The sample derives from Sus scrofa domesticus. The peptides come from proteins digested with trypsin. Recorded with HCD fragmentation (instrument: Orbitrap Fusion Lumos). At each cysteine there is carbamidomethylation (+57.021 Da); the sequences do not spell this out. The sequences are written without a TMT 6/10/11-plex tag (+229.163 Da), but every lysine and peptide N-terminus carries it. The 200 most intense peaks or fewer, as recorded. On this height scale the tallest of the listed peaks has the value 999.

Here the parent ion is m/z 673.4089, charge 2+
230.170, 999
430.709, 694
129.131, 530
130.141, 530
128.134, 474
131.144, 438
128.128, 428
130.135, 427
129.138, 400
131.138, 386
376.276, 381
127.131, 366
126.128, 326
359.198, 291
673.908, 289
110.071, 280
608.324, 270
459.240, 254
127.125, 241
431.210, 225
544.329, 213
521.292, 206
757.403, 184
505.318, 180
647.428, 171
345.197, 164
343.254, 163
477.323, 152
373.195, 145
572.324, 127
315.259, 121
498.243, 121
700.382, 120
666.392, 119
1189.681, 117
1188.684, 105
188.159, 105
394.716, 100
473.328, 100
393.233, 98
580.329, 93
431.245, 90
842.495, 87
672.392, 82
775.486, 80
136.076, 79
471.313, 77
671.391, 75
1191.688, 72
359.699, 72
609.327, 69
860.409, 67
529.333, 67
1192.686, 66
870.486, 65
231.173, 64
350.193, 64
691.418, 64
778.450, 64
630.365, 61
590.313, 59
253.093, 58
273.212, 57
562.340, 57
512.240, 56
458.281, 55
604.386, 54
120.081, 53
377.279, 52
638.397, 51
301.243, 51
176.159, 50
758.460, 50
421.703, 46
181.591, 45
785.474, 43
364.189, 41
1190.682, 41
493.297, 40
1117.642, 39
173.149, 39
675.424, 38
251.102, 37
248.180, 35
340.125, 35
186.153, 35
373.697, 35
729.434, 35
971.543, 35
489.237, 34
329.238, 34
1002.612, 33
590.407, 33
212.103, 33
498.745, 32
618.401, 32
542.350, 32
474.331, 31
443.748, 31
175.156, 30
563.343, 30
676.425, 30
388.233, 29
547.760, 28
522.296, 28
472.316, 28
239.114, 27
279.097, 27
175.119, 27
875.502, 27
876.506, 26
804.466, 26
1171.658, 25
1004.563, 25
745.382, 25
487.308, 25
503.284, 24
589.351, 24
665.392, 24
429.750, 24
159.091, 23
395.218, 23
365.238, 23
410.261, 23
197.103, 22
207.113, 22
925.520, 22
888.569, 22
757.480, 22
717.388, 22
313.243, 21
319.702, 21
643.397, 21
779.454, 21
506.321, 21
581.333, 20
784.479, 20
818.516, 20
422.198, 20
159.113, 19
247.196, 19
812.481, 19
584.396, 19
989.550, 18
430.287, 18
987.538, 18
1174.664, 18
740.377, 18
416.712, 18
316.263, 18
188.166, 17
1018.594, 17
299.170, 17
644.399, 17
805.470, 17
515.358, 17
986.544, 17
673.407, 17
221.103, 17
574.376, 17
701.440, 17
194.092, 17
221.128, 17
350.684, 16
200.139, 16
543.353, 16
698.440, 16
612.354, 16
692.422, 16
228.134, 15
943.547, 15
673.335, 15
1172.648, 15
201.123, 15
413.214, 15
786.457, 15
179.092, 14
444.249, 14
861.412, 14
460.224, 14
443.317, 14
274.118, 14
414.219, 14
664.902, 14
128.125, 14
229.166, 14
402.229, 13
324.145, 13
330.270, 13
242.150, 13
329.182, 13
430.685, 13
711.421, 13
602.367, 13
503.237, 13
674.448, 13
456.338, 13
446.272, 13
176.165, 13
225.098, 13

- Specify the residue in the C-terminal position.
  K, that is, lysine.

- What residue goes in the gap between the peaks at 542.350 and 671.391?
  A residue mass of 129.043, that of glutamate (E), matches the observed gap of 129.041.

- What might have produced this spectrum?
  IQAELGEK
How sure: 99%
Alternative assignments: none in contention

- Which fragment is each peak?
  reporter	126.128
reporter	127.125
reporter	127.131
reporter	128.125
reporter	128.128
reporter	128.134
reporter	129.131
reporter	129.138
reporter	130.135
reporter	130.141
reporter	131.138
reporter	131.144
tag ion	230.170
tag ion isotope	231.173
a1	315.259
a1 isotope	316.263
b1	343.254
y1	376.276
y1 isotope	377.279
a2	443.317
b2	471.313
b2 isotope	472.316
y2-H2O	487.308
y2	505.318
y2 isotope	506.321
b3	542.350
b3 isotope	543.353
y3-H2O	544.329
y3	562.340
y3 isotope	563.343
a4	643.397
a4 isotope	644.399
b4	671.391
prec++	673.407
y4	675.424
y4 isotope	676.425
b5	784.479
y5-H2O	786.457
y5	804.466
y5 isotope	805.470
y6	875.502
y6 isotope	876.506
y7-NH3	986.544
Another precursor seems to contribute: YQSHDYAFSSVEK [z=3] - b2 521.292, y3 604.386, b3 608.324, y4 691.418, b4 745.382, y5 778.450, b5 860.409, y6 925.520